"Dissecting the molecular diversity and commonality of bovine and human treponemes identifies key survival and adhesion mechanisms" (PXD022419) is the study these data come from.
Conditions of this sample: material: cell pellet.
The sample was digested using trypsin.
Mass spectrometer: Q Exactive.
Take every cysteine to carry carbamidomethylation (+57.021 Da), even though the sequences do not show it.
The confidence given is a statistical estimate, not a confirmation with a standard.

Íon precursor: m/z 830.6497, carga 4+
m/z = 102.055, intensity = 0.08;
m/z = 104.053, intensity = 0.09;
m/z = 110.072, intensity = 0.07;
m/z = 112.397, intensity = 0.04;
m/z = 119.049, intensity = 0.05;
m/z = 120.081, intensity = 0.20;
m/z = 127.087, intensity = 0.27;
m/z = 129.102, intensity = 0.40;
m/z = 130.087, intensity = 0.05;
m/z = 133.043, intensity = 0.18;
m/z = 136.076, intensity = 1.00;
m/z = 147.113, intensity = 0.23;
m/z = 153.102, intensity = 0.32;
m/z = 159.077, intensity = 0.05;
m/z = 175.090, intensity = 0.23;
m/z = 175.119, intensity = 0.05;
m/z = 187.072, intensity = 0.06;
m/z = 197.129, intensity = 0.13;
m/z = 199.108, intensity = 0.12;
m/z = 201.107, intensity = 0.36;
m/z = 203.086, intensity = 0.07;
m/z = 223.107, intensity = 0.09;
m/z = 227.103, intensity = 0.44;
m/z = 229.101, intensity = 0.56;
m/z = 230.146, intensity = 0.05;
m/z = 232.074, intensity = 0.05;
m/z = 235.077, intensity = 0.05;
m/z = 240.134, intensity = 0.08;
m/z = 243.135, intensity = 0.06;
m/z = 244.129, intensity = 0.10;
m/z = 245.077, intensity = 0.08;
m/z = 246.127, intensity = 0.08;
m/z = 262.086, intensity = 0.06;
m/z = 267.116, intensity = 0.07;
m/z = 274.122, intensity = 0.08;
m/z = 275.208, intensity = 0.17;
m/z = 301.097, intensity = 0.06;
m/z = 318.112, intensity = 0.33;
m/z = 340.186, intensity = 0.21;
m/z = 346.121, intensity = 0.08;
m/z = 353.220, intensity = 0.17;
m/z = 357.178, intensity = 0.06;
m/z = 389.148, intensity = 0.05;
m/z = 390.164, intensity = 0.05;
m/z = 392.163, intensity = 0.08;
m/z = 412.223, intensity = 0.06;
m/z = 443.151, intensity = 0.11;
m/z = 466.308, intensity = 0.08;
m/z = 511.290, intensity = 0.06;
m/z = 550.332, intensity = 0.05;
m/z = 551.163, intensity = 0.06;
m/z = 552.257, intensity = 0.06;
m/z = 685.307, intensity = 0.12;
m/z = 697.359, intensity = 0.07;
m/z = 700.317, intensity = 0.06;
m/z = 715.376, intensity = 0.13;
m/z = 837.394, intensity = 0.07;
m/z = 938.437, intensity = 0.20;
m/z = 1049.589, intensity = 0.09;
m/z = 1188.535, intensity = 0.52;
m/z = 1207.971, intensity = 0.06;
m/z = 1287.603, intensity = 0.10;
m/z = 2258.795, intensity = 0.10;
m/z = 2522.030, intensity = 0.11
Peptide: LCASVLALPMYPELTEDEVSYTCECIKK, 90%
Modified residues: only the fixed ones
Formula: C144H231N33O48S4
Matched intensity: 43%
Bonds covered: 8 of 27
Neutral mass: 3318.570 Da
Ion assignments:
| m/z | ion |
|---|---|
| 147.11 | y1 |
| 275.21 | y2 |
| 837.39 | y6 |
| 938.44 | y7 |
| 1188.54 | y9 |
| 1287.60 | y10 |
| 274.12 | b2 |
| 715.38 | b7 |
| 129.10 | y1-H2O |
| 130.09 | y1-NH3 |
| 700.32 | y11-NH3^2+ |
| 697.36 | b7-H2O |
| 246.13 | a2 |
| 340.19 | PEL internal |
| 346.12 | TED internal |
| 390.16 | YPE internal |
| 392.16 | PMY internal |
| 685.31 | PELTED internal |
| 102.06 | E immonium |
| 104.05 | M immonium |
| 133.04 | C(cam) immonium |
| 136.08 | Y immonium |